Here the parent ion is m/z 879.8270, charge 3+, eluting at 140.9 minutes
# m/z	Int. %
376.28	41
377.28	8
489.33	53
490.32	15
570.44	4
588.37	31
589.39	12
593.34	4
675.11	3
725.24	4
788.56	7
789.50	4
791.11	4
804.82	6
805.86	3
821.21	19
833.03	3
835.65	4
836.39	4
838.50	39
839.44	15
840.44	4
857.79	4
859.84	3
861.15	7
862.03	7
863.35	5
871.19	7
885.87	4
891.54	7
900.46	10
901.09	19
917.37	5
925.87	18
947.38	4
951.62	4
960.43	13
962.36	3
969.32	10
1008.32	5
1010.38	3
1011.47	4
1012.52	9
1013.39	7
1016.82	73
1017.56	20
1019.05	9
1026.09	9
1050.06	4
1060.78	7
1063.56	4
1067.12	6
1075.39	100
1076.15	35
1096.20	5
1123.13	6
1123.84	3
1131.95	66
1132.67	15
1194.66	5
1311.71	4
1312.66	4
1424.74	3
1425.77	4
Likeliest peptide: LLQQQNLPQTGEQELESLVLK[TMT6plex] - very likely
PTMs: a TMT 6/10/11-plex tag on K21 | Elemental formula: C113[13C]4H198N29[15N]O38 | Theoretical neutral mass: 2636.4588 Da | Precursor error: +0.1 ppm | Backbone bonds with an ion: 8 of 20 | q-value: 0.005 | Stretches of unproven order: L1-L7, P8-Q9, T10-L15
Peak labels:
376.28 y1
377.28 y1 isotope
489.33 y2
490.32 y2 isotope
570.44 y3-H2O
588.37 y3
589.39 y3 isotope
593.34 b5-H2O
788.56 y5
789.50 y5 isotope
838.50 b7
839.44 b7 isotope
861.15 b15++
891.54 y14-H2O++
900.46 y14++
925.87 b16++
960.43 b17-H2O++ or b17-NH3++
969.32 b17++
1016.82 b18-H2O++
1063.56 b9
1075.39 b19++
1131.95 b20++

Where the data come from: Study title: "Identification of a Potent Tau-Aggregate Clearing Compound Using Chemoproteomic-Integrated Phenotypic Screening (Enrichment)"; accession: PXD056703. This one is from Homo sapiens. Sample details: strain: SH-SY5Y; material: cell lysate; extract: streptavidin enrichment of probe-labelled proteins. Protein digestion was performed with trypsin. Instrument: Orbitrap Fusion Lumos (fragmentation by CID). Expect fragment mass errors of up to 0.5 m/z.